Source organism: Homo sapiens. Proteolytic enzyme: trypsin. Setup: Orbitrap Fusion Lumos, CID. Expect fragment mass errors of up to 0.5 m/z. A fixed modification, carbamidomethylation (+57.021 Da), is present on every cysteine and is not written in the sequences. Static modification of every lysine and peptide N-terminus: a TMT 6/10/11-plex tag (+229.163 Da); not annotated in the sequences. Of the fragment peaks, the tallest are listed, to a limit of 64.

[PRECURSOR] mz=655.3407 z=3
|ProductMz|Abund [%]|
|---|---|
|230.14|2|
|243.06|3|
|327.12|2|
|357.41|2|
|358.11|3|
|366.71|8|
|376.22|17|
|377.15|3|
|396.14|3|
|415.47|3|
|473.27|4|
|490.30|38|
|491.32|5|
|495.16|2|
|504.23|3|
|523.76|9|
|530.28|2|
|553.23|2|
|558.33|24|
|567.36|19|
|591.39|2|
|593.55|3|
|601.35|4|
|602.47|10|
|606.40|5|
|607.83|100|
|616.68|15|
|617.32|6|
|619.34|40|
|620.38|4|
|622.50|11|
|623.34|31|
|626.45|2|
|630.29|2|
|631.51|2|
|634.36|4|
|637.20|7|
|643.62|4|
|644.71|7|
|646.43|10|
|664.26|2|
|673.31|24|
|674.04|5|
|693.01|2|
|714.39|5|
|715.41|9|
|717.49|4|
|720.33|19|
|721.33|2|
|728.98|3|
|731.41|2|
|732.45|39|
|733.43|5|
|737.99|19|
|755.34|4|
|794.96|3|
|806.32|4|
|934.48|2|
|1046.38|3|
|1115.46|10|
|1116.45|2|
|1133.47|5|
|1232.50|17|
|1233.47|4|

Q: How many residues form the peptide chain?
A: Number of residues: 13.

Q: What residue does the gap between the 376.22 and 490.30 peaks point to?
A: Gap: 114.08 | Match: asparagine (N) | Residue mass: 114.04

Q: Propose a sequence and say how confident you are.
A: TEEMPNDSVLENK [0.99]

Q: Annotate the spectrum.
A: 366.71 is y4²⁺, 376.22 is y1, 377.15 is y1 isotope, 473.27 is y2-NH3, 490.30 is y2, 491.32 is y2 isotope, 523.76 is b7²⁺, 558.33 is b8-H2O²⁺, 567.36 is b8²⁺, 601.35 is y3-H2O, 607.83 is b9-H2O²⁺, 616.68 is b9²⁺, 619.34 is y3, 620.38 is y3 isotope, 623.34 is y9²⁺, 664.26 is b10-H2O²⁺, 673.31 is b10²⁺, 714.39 is y4-H2O, 715.41 is y4-NH3, 720.33 is b4, 721.33 is b4 isotope, 732.45 is y4, 733.43 is y4 isotope, 737.99 is b11²⁺, 794.96 is b12²⁺, 1046.38 is b7, 1115.46 is b8-H2O, 1133.47 is b8, 1232.50 is b9, 1233.47 is b9 isotope

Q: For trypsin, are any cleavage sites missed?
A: No site was missed.

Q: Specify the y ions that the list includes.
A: y1, y2, y3, y4 and y9.

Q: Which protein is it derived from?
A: Nuclear autoantigenic sperm protein (NASP, P49321), residues 490 to 502.